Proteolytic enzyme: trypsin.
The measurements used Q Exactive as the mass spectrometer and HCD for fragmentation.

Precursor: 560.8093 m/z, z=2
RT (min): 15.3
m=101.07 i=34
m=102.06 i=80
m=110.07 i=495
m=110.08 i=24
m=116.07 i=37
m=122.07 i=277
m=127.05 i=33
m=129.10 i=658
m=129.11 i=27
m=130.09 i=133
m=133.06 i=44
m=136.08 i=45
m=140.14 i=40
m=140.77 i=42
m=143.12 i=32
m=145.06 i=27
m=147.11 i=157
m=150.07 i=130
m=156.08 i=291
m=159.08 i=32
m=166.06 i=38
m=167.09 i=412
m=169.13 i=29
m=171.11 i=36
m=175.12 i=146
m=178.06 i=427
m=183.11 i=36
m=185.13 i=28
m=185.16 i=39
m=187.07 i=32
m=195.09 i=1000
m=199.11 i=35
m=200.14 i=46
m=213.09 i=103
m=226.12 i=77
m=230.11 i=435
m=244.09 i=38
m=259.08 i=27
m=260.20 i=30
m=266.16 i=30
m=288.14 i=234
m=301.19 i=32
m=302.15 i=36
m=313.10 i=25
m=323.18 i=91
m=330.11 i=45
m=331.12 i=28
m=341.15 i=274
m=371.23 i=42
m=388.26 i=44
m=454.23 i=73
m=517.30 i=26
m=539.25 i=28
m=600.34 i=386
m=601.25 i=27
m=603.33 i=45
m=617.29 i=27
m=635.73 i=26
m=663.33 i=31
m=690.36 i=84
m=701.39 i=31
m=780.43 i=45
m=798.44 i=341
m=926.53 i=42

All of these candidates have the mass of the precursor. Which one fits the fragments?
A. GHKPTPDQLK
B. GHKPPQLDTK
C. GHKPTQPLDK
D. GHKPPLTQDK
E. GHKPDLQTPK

Select A (GHKPTPDQLK). b and y ions with a match: 9 for A, 7 for B, 7 for C, 7 for D and 6 for E.

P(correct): 99%
Peak labels:
ion	m/z
Q immonium	101.07
H immonium	110.07
y1-H2O	129.10
y1-NH3	130.09
y1	147.11
a2	167.09
internal PT-CO	171.11
b2	195.09
internal PT	199.11
internal PD	213.09
internal DQ	244.09
y2	260.20
internal HK	266.16
b3	323.18
internal PDQ	341.15
y3-NH3	371.23
y3	388.26
internal PDQL	454.23
internal PTPDQ	539.25
y5	600.34
y6	701.39
y7-H2O	780.43
y7	798.44
y8	926.53